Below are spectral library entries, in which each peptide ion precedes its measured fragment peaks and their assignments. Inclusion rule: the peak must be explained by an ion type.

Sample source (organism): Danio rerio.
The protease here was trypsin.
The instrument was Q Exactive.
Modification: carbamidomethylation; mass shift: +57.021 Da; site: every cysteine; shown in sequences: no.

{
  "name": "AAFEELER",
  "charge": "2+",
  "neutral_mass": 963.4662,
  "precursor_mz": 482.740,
  "mz_values": [822.395,675.327,657.317,546.286,528.278,417.243,304.161,175.119,158.093,143.081,120.081,115.086,112.087,102.055,86.097,84.045],
  "intensity_values": [16,20,7,21,3,9,4,22,4,14,100,26,3,13,90,14],
  "label": ["y6","y5","y5-H2O","y4","y4-H2O","y3","y2","y1","y1-NH3","b2","immonium F","a2","immonium R-NH3","immonium E","immonium L/I","immonium E-H2O"]
}
Est. probability: 0.99

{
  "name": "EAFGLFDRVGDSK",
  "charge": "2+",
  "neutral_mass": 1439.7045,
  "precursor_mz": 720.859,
  "mz_values": [1311.669,1294.596,1276.585,1240.631,1207.571,1189.560,1093.561,1075.546,1036.540,1035.522,1018.521,936.455,923.456,918.444,905.448,776.388,759.361,758.378,711.852,661.361,656.336,644.338,620.818,612.314,611.815,547.284,518.775,518.264,505.262,500.252,428.224,406.191,405.176,387.165,349.170,348.155,330.144,318.181,276.133,261.157,234.144,219.112,217.117,216.134,205.097,201.087,191.117,183.076,173.092,171.112,147.112,143.117,130.086,129.102,120.081,102.055,101.107],
  "intensity_values": [3,5,4,25,49,22,67,7,21,4,3,5,74,3,12,27,3,4,28,25,12,3,40,3,3,18,4,4,6,4,10,12,8,23,3,6,20,5,6,3,91,3,3,14,7,46,5,20,40,7,25,7,16,36,100,9,3],
  "label": ["y12","b12","b12-H2O","y11","b11","b11-H2O","y10","y10-H2O","y9","b9","y9-H2O","b8","y8","b8-H2O","y8-H2O","y7","y7-NH3","y7-H2O","precursor-H2O^2","y6","y12^2","y6-NH3","y11^2","y11-H2O^2 iso1","y11-H2O^2","y10^2","y9^2","b5","y5","b5-H2O","internal DRVG","y4","b4","b4-H2O","y3","b3","b3-H2O","internal FGL","internal AFG","internal LF","y2","internal AF","y2-NH3","y2-H2O","internal FG","b2","internal AF-CO","b2-H2O","a2","internal GL","y1","internal GL-CO","y1-NH3","y1-H2O","immonium F","a1","immonium K"]
}
Est. probability: 0.99